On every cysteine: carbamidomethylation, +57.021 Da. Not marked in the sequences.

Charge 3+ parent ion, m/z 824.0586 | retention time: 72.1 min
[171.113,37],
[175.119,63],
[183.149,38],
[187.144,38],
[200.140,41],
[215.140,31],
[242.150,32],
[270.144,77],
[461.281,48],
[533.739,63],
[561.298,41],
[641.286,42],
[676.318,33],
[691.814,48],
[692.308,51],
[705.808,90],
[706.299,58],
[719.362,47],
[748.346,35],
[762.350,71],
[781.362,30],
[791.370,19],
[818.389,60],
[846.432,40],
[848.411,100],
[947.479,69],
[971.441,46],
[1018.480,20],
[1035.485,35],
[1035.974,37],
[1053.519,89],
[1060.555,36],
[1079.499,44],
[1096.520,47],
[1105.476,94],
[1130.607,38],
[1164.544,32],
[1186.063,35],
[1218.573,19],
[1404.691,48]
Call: VSTLEAQLADSQELVEEETRGK with a calcium ion in place of two protons (+37.947 Da); the site is not settled (toss-up)
Matched peaks:
- y4, 461.281
- y6 +EE, 719.362
- y7 +E, 848.411
- y8 +V, 947.479
- y9 +L, 1060.555
- y12 +SQE, 1404.691
- y18++, 1035.485
- y21++ +STL, 1186.063
- b3-H2O, 270.144
- precursor-NH3+++, 818.389

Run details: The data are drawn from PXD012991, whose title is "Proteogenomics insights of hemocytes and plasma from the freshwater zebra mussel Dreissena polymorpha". The biological source of the sample is Dreissena polymorpha. Digest: trypsin. Analysis was carried out on Q Exactive.